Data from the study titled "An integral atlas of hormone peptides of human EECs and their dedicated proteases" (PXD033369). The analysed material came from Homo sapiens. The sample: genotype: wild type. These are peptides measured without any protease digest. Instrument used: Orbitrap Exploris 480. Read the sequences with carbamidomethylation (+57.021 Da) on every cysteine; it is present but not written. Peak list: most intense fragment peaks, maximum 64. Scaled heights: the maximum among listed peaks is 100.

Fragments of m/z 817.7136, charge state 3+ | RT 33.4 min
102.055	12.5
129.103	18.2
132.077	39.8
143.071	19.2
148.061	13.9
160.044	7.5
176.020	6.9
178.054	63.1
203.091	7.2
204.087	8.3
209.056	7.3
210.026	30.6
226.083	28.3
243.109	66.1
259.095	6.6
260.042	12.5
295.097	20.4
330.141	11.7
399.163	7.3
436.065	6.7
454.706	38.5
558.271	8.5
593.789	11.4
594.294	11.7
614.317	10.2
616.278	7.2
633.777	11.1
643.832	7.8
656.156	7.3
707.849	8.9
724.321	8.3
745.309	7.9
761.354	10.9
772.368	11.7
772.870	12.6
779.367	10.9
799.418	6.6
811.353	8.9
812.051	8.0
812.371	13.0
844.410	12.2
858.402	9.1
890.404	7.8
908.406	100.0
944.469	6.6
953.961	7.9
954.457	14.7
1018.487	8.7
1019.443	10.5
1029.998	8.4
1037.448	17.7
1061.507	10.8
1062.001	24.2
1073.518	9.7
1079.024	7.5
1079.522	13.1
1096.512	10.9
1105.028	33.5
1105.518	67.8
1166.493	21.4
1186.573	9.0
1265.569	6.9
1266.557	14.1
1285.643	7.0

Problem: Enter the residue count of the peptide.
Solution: 22 residues.

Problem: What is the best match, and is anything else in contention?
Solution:
1. NQSSQAELKEAVEEPSSKDVM(+15.99)E, confident

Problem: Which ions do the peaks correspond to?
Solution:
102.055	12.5 immonium E
129.103	18.2 n/a
132.077	39.8 n/a
143.071	19.2 n/a
148.061	13.9 y1
160.044	7.5 n/a
176.020	6.9 n/a
178.054	63.1 n/a
203.091	7.2 n/a
204.087	8.3 n/a
209.056	7.3 n/a
210.026	30.6 n/a
226.083	28.3 b2-NH3
243.109	66.1 b2
259.095	6.6 int. EE
260.042	12.5 n/a
295.097	20.4 y2
330.141	11.7 b3
399.163	7.3 b4-H2O
436.065	6.7 n/a
454.706	38.5 y8^2
558.271	8.5 b10^2
593.789	11.4 b11^2
594.294	11.7 b11^2 M+1
614.317	10.2 int. PSSKDV
616.278	7.2 b6
633.777	11.1 n/a
643.832	7.8 n/a
656.156	7.3 n/a
707.849	8.9 b13^2
724.321	8.3 y6
745.309	7.9 b7
761.354	10.9 n/a
772.368	11.7 b14^2
772.870	12.6 b14^2 M+1
779.367	10.9 n/a
799.418	6.6 n/a
811.353	8.9 y7
812.051	8.0 n/a
812.371	13.0 n/a
844.410	12.2 y8-CH4SO
858.402	9.1 b8
890.404	7.8 y8-H2O
908.406	100.0 y8
944.469	6.6 n/a
953.961	7.9 y17^2
954.457	14.7 y17^2 M+1
1018.487	8.7 n/a
1019.443	10.5 y9-H2O
1029.998	8.4 n/a
1037.448	17.7 y9
1061.507	10.8 y19^2
1062.001	24.2 y19^2 M+1
1073.518	9.7 n/a
1079.024	7.5 b20^2
1079.522	13.1 b20^2 M+1
1096.512	10.9 y20-NH3^2
1105.028	33.5 y20^2
1105.518	67.8 n/a
1166.493	21.4 y10
1186.573	9.0 b11
1265.569	6.9 y11
1266.557	14.1 n/a
1285.643	7.0 b12

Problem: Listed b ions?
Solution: b2, b3, b6, b7, b8, b10, b11, b12, b13, b14 and b20.